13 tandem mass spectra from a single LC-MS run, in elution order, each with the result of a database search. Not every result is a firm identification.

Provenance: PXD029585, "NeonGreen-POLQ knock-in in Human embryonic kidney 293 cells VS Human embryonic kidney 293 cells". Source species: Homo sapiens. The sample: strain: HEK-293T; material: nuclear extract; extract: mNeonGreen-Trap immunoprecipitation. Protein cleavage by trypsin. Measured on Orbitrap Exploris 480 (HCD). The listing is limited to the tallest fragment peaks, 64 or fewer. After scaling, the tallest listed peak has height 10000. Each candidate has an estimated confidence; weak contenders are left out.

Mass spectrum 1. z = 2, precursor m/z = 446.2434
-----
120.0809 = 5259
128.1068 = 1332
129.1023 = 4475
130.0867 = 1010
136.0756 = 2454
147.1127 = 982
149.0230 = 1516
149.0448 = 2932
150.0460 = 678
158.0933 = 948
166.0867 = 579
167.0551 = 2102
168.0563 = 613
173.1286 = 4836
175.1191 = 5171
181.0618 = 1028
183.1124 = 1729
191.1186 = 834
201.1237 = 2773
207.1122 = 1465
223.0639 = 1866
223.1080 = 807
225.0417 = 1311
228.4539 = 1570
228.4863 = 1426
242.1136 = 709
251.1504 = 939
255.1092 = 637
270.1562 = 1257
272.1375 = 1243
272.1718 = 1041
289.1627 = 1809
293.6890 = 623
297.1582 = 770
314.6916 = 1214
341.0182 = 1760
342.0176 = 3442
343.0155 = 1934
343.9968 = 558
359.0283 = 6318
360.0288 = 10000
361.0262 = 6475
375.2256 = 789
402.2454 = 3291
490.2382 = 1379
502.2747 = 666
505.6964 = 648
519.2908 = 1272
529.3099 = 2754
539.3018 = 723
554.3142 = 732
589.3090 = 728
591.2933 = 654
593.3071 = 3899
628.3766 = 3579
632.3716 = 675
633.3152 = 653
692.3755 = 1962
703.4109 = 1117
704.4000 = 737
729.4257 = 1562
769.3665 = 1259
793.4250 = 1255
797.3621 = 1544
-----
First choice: no confident match

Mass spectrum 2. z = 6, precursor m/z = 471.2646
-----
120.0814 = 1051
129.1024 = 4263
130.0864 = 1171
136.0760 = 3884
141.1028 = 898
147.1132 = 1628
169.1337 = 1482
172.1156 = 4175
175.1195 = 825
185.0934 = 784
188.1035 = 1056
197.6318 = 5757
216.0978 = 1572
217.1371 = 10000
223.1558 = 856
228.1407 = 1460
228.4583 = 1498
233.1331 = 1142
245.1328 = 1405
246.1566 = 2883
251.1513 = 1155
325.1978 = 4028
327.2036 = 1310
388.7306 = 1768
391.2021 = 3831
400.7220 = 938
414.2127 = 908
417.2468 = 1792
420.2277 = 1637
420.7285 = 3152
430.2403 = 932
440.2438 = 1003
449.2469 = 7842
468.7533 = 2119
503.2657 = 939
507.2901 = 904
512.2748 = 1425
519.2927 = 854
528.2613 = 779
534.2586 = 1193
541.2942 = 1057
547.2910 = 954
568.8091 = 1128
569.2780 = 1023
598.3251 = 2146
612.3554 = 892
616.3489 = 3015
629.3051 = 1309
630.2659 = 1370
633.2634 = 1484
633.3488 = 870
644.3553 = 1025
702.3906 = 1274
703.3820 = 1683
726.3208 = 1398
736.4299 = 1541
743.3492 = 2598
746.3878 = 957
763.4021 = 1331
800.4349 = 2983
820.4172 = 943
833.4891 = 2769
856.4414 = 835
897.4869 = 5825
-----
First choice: not identified
Part of the spectrum fits: MLNTNYHLPPSPKPM[Oxidation]K, 4+, precursor 471.74. Ions: y1 = 147.11, b2 = 245.13, y3 = 391.20, y4 = 519.29, y5 = 616.35, y6 = 703.38, y7 = 800.43, y8 = 897.49

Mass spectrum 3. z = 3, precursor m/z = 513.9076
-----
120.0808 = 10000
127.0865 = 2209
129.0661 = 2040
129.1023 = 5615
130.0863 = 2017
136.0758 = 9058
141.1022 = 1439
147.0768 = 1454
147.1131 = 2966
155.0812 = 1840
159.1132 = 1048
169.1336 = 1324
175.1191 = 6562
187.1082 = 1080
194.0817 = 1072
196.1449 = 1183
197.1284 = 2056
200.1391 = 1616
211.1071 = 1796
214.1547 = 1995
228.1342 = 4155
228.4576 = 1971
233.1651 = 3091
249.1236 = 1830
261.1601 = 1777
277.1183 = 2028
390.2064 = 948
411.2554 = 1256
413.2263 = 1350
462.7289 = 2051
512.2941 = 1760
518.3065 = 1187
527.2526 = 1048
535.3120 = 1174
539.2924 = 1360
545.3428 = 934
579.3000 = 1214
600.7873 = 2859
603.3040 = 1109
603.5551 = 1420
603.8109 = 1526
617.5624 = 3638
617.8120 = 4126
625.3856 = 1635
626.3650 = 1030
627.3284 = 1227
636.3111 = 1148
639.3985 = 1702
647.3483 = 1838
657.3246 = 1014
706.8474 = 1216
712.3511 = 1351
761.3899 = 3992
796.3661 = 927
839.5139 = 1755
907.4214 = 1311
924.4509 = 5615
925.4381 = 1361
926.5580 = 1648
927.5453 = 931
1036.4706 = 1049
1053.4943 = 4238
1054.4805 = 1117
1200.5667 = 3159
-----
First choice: QPSSEPEWTPEPR
Assignment confidence: outside chance
Ion assignments: y1 = 175.12
Likely co-fragmented peptide: VQIFEYNENTRK, 3+, precursor 514.26. Ions: y1 = 147.11, b2 = 228.13, y4 = 518.31, y5 = 647.35, y6 = 761.39, y7 = 924.45, y8 = 1053.49, y9 = 1200.57

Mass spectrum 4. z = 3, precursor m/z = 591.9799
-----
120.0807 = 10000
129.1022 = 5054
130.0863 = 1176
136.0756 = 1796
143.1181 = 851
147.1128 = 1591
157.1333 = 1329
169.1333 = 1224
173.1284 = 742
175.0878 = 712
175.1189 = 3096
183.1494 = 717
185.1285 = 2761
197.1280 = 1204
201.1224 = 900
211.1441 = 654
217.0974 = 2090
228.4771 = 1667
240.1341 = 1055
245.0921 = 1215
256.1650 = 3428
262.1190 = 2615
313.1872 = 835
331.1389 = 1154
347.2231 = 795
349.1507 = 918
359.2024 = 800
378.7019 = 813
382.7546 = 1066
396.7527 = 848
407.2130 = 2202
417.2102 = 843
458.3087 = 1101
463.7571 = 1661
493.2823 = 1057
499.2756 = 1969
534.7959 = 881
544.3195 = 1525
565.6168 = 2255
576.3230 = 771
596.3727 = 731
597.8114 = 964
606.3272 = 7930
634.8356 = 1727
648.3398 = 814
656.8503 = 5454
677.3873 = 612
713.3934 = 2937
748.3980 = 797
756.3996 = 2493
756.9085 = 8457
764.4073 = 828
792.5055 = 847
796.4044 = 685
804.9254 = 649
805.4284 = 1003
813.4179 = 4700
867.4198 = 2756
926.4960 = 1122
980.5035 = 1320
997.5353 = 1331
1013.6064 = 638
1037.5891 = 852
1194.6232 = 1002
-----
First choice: no reliable match

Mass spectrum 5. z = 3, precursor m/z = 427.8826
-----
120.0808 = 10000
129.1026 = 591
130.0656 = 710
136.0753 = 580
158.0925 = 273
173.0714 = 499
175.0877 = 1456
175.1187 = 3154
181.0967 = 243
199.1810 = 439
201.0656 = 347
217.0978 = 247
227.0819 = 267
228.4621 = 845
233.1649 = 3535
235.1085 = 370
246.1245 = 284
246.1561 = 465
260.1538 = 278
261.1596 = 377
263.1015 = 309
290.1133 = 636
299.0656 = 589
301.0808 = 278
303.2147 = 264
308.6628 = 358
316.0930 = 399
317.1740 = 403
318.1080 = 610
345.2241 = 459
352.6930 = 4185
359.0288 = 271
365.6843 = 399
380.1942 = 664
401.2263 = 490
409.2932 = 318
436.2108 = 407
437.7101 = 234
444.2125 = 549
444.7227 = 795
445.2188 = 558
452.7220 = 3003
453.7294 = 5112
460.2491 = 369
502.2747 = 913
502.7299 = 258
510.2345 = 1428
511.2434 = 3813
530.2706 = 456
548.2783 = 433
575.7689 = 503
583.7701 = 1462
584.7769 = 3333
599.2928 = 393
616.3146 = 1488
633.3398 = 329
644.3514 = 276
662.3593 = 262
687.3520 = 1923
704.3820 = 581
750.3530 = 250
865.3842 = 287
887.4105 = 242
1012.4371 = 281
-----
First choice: unknown

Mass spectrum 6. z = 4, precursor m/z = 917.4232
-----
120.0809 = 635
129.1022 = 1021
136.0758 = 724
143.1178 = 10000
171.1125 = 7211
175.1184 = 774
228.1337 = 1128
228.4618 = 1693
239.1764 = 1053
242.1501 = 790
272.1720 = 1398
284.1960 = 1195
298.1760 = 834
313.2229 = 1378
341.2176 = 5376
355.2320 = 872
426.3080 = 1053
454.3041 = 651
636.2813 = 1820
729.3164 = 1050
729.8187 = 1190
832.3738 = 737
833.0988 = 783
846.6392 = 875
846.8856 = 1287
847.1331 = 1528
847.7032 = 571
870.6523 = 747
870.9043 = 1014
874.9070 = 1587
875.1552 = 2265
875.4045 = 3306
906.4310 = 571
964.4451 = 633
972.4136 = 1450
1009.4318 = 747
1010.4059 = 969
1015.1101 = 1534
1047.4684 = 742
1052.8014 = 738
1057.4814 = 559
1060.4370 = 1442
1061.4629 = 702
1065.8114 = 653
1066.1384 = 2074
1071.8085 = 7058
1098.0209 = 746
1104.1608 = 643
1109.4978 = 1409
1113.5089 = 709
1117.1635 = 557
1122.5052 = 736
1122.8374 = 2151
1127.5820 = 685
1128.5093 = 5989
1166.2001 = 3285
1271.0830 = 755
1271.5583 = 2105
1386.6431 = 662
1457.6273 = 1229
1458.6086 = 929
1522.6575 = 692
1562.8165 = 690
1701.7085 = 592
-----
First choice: no peptide assigned

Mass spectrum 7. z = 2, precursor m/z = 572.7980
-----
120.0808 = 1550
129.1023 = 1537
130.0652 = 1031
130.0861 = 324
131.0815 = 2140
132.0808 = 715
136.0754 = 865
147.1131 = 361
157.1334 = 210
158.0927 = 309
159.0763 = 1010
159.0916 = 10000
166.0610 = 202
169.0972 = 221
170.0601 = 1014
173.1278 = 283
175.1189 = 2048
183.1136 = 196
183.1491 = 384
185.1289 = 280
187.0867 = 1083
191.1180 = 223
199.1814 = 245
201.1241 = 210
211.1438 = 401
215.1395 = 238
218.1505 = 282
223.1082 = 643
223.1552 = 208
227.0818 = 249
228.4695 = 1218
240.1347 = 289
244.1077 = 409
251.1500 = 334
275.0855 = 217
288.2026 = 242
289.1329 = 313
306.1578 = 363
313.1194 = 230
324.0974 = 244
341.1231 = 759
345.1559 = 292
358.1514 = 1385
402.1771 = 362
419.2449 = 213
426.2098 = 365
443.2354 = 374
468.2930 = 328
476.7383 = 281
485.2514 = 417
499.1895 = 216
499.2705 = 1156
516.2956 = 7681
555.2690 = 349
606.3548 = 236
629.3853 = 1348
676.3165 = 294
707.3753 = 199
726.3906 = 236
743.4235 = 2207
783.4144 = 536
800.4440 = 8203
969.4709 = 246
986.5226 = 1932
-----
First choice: no peptide assigned

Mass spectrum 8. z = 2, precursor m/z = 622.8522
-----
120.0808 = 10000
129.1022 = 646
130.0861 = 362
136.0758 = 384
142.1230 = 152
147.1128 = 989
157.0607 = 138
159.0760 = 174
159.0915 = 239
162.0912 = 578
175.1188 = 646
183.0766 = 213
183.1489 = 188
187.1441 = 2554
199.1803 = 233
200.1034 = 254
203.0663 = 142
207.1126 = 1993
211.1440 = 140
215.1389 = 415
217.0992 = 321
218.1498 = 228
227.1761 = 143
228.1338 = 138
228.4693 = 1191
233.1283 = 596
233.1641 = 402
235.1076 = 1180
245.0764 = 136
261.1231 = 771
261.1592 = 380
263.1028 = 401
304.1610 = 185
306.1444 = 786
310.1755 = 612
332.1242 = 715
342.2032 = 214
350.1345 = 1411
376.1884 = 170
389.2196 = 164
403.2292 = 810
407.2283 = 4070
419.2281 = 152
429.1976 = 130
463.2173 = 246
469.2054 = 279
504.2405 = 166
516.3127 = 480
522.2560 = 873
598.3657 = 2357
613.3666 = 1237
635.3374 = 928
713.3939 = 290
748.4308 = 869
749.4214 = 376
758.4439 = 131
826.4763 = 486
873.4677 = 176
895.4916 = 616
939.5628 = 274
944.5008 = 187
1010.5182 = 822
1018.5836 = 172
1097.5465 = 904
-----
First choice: no reliable match
Part of the spectrum fits: FSDFLLDPYK, 2+, precursor 622.81. Ions: y1 = 147.11, b2 = 235.11, y2 = 310.18, b3 = 350.13, y3 = 407.23, y4 = 522.26, y5 = 635.34, y7 = 895.49, y8 = 1010.52, y9 = 1097.55

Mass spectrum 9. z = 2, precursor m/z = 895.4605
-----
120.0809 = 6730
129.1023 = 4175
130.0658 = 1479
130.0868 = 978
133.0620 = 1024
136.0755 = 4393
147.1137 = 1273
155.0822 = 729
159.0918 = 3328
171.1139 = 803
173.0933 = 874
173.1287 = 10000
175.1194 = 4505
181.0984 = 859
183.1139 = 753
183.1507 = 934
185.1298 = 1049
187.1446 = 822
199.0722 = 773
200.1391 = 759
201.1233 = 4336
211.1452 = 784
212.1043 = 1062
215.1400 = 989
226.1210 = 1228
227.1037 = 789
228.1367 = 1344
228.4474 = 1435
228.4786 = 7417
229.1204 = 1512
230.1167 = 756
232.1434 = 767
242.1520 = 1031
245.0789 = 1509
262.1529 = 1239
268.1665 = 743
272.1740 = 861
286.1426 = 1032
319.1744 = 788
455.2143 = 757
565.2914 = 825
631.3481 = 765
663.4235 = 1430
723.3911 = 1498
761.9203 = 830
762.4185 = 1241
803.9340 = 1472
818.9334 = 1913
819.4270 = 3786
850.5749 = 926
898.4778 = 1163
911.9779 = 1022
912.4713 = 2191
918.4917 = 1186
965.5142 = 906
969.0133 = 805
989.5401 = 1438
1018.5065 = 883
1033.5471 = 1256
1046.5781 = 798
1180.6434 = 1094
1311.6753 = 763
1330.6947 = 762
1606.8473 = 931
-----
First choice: KAEWEEVTNTAVEKR
Assignment confidence: outside chance
Ion assignments: W immonium = 159.09, y1 = 175.12, b2-17 = 183.11, b2 = 200.14, y10-17(2+) = 565.29, y8 = 918.49

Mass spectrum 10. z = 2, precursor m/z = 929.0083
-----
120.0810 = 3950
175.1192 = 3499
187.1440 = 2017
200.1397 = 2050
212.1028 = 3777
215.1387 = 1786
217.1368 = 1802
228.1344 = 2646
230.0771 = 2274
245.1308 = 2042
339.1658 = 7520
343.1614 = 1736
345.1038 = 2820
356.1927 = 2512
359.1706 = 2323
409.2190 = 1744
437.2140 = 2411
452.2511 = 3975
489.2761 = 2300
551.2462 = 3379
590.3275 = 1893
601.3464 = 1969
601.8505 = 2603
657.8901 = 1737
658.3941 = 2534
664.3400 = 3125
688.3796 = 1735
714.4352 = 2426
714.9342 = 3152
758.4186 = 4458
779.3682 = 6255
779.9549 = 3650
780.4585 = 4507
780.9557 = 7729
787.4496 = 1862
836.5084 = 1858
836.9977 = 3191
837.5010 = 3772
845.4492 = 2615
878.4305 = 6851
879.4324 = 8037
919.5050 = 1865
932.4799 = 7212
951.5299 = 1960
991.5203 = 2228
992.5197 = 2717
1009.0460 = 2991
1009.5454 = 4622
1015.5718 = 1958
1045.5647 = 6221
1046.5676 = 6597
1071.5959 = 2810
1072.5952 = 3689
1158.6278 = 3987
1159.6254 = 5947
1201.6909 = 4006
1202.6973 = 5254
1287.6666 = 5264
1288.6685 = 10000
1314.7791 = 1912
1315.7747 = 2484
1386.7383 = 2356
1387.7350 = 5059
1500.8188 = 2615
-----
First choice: unidentified

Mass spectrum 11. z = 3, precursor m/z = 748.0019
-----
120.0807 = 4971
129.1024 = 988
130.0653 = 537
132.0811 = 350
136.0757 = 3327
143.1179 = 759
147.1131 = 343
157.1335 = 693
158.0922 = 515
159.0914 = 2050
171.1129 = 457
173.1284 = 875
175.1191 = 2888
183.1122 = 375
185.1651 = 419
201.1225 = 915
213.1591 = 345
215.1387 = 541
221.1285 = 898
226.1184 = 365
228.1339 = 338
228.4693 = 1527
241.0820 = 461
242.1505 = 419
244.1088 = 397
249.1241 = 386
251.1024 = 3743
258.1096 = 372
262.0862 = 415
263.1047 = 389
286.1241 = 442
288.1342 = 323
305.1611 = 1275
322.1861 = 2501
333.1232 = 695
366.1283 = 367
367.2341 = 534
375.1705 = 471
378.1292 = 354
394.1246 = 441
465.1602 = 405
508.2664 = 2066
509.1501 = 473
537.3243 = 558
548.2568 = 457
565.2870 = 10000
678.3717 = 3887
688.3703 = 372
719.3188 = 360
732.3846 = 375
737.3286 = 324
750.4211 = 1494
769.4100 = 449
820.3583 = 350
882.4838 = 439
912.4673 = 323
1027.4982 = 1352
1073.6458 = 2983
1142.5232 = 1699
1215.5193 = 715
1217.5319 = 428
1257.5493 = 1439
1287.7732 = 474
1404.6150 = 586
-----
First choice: no reliable match

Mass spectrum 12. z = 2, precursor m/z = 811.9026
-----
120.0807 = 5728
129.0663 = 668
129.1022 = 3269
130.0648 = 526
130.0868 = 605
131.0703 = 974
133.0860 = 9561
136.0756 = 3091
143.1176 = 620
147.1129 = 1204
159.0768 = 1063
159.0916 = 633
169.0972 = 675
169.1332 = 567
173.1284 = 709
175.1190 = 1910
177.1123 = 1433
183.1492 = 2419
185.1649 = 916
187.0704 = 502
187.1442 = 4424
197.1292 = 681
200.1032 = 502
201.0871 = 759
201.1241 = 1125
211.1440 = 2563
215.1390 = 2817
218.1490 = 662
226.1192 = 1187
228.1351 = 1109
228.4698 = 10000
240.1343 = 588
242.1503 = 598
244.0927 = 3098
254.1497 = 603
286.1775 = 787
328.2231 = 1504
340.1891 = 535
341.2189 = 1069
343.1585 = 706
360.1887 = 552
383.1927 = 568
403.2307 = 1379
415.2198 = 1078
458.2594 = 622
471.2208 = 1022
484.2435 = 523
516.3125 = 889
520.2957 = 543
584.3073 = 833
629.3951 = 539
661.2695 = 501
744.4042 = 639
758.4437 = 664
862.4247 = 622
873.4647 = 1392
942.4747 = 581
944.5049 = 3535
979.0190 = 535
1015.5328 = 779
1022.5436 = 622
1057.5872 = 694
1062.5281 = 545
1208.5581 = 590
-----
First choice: no confident match

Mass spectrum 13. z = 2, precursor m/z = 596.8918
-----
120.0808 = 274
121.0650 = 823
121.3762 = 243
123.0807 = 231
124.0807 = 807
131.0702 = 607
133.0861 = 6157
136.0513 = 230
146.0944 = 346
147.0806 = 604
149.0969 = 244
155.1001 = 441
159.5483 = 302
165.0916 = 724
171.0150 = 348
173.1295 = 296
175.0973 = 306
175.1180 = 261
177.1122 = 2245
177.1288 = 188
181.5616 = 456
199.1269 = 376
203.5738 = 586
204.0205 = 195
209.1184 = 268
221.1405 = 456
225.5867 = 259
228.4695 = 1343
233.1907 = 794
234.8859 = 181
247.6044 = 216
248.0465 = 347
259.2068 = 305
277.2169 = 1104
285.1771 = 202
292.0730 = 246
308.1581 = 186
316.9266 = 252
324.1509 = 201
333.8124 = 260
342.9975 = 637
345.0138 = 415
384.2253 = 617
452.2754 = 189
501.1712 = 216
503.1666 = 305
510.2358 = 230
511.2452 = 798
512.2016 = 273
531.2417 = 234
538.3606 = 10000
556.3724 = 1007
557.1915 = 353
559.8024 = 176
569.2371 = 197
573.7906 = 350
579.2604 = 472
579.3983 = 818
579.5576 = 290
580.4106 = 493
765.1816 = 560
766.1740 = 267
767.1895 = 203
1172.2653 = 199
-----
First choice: none found